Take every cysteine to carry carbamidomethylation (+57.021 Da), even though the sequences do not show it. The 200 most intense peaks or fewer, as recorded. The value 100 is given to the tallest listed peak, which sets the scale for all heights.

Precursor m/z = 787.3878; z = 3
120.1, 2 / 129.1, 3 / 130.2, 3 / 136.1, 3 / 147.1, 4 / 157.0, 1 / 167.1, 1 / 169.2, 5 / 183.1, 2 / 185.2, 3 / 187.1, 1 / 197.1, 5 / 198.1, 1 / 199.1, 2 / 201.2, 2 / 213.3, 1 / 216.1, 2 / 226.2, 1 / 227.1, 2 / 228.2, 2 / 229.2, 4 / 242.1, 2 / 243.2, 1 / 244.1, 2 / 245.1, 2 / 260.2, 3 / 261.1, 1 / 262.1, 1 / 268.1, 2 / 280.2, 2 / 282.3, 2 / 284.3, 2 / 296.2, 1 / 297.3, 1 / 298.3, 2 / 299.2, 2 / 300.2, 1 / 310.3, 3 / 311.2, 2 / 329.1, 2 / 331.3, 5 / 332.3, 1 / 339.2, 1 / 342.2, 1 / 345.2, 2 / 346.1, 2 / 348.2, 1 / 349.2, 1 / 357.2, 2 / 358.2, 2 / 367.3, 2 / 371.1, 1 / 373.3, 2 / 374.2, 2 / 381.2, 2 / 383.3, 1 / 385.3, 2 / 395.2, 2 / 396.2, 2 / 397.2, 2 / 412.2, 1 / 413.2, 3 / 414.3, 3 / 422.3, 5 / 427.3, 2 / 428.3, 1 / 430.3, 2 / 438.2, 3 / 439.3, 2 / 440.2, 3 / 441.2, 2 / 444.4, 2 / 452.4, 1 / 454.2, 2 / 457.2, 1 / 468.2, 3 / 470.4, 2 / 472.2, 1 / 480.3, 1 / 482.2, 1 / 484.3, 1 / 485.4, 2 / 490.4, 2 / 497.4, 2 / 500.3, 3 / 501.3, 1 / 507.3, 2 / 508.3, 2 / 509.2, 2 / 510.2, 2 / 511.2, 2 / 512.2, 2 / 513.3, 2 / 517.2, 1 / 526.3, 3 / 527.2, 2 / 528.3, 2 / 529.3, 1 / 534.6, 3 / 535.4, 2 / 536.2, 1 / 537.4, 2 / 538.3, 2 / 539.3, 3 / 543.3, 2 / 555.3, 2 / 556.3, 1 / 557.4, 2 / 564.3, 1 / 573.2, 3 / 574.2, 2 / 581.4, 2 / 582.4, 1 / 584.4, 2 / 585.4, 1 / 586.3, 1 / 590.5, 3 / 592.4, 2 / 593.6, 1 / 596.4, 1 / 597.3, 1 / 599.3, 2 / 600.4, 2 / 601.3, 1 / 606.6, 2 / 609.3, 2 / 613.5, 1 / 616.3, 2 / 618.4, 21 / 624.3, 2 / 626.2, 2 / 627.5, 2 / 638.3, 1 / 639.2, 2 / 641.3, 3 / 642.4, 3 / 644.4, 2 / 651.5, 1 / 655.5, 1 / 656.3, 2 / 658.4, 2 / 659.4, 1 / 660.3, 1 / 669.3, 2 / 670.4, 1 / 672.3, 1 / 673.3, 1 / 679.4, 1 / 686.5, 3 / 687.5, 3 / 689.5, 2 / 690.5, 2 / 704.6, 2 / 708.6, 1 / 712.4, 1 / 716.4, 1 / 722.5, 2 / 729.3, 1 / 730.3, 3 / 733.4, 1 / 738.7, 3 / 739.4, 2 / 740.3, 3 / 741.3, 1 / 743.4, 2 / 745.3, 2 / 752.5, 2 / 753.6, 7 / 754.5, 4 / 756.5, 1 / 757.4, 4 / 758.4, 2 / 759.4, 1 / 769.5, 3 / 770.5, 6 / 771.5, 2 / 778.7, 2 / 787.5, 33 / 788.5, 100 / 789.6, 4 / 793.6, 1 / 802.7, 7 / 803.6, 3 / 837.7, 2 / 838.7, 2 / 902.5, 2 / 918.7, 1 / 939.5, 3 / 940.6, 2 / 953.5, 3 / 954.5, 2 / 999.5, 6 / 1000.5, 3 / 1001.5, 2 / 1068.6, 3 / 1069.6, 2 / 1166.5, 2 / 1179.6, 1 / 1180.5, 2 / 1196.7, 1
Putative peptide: LDETNLAPVLQS(+79.97)PDGNWVALK
Confidence in the match: 0.99
Next best: nothing close
Mods: phosphorylation on S12; Theoretical neutral mass: 2359.1461 Da; Precursor mass error: -1.9 ppm; Cleavages seen: 11 of 20; Source protein: Rab effector MyRIP (MYRIP, Q8NFW9); Residues: 339-359; Observed mass: 2359.142 Da
Interpreted peaks:
129.1 → y1-H2O
147.1 → y1
229.2 → b2
260.2 → y2
331.3 → y3
430.3 → y4
573.2 → b5
704.6 → y12 2+
712.4 → y6-H2O
757.4 → b7
758.4 → b7 M+1
769.5 → y7-H2O
770.5 → y7-NH3
771.5 → y7-NH3 M+1
802.7 → y14 2+
902.5 → y8
953.5 → b9
954.5 → b9 M+1
999.5 → y9
1000.5 → y9 M+1
1068.6 → y10-H3PO4
1069.6 → y10-H3PO4 M+1
1166.5 → y10
1196.7 → y11-H3PO4

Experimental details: Sample origin: Homo sapiens. Sample conditions: material: fresh frozen brain tissue; clinical group: normal brain. Acquisition was done on Orbitrap Fusion Lumos. Fragment m/z values are accurate only to about 0.5.